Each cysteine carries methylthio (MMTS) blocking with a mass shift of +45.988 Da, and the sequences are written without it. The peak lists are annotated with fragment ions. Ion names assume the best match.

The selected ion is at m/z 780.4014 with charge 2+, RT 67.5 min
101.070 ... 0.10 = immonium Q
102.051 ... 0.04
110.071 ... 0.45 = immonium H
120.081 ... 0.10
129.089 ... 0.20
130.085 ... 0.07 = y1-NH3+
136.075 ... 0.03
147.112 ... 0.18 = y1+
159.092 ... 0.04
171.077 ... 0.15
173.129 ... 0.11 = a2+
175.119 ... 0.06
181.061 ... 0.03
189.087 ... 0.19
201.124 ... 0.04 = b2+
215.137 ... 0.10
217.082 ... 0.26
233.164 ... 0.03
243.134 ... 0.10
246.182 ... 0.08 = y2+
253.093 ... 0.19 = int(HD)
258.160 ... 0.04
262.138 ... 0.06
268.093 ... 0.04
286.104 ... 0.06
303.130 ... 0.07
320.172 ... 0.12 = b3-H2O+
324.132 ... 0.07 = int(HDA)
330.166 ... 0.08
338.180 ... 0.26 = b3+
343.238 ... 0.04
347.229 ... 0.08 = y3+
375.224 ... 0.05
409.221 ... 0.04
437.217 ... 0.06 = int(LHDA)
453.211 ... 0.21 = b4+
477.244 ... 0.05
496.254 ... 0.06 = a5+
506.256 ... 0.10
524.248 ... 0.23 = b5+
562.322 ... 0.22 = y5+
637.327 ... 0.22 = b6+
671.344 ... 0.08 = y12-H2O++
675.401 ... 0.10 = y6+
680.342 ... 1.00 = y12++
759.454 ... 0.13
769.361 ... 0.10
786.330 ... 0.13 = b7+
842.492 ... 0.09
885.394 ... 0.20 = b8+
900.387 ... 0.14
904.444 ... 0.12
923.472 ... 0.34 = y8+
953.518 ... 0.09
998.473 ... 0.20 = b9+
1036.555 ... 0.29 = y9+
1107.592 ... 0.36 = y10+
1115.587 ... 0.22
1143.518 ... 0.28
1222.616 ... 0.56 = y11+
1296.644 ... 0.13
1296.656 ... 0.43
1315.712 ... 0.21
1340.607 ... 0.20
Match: SLHDALCVLSQTVK (confidence 99%)
Modified residues: only the fixed ones; Formula: C66H114N18O21S2; Theoretical neutral mass: 1558.7847 Da; Intensity explained: 59%; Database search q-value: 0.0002; Measured neutral mass: 1558.788 Da; Residues whose order the peaks leave open: S1-L2, S10-Q11

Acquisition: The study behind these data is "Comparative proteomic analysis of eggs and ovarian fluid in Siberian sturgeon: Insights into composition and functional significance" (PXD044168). Sample origin: Acipenser baerii. The sample was digested using trypsin. Mass spectrometer used: Orbitrap Exploris 480.